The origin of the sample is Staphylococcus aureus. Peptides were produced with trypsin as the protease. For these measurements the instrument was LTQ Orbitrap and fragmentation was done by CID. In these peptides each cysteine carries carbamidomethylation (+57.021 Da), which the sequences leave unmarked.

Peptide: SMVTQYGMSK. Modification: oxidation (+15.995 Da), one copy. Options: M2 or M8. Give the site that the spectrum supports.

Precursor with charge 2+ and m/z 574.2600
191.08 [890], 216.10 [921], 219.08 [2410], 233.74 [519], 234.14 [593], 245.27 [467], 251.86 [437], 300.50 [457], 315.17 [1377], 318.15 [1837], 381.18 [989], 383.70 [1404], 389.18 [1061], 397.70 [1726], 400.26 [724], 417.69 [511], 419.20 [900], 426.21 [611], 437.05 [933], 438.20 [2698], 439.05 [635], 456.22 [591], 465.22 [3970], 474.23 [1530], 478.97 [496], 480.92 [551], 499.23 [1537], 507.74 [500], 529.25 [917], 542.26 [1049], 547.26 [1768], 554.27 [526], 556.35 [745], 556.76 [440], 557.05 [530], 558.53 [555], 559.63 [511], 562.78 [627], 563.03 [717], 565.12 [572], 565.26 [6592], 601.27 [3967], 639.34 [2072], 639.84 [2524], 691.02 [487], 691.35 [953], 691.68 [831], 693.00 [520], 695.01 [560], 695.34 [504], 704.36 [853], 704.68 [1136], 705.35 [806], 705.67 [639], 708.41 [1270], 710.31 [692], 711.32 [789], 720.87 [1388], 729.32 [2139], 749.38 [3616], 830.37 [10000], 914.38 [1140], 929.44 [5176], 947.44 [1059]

The peptide is SMVTQYGM[Oxidation]SK; the site is M8. y8 2+ at 465.22, y7 at 830.37 and y8 at 929.44 can be matched with the modification on M8, but not with it on M2.

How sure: 99%
Fragment assignments: 191.08 -> a2; 219.08 -> b2; 234.14 -> y2; 318.15 -> b3; 381.18 -> y3; 419.20 -> b4; 438.20 -> y4; 456.22 -> y8-H2O 2+; 465.22 -> y8 2+; 529.25 -> b5-H2O; 542.26 -> prec-CH4SO 2+; 547.26 -> b5; 565.26 -> prec-H2O 2+; 601.27 -> y5; 711.32 -> y6-H2O; 729.32 -> y6; 830.37 -> y7; 914.38 -> b8; 929.44 -> y8